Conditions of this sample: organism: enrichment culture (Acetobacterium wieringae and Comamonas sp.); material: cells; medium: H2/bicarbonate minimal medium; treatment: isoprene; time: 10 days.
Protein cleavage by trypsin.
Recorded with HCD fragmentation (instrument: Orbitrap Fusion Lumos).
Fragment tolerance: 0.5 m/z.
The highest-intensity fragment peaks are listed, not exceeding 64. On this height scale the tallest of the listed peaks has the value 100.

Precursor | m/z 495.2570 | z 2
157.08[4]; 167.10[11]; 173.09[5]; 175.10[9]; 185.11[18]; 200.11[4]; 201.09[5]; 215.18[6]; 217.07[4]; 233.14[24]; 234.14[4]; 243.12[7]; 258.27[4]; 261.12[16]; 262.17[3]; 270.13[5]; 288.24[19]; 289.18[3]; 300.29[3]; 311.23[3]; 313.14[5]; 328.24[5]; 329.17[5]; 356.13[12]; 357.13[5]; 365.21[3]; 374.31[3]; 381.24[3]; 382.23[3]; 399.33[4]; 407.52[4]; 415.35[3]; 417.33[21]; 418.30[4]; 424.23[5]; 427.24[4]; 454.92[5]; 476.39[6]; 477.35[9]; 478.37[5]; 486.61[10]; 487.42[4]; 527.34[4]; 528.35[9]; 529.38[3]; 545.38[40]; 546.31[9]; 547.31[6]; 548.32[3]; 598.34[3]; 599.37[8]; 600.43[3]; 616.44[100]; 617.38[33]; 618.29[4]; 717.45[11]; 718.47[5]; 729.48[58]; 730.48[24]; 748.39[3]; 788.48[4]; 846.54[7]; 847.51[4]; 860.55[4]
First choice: EMIAQEIR
Certainty: 0.99
Other candidates: nothing close
Modified residues: none
Elemental formula: C41H72N12O14S
Precursor mass error: -1.7 ppm
Bonds covered: 7 of 7
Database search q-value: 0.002
Neutral mass: 988.499 Da
Stretches of unproven order: none
Labelled peaks: 175.10 y1, 288.24 y2, 417.33 y3, 545.38 y4, 616.44 y5, 729.48 y6, 860.55 y7, 261.12 b2, 374.31 b3, 399.33 y3-H2O, 527.34 y4-H2O, 528.35 y4-NH3, 598.34 y5-H2O, 599.37 y5-NH3, 243.12 b2-H2O, 356.13 b3-H2O, 427.24 b4-H2O, 233.14 a2, 486.61 prec-H2O^2, 418.30 y3 M+1, 529.38 y4-NH3 M+1, 546.31 y4 M+1, 600.43 y5-NH3 M+1, 617.38 y5 M+1, 730.48 y6 M+1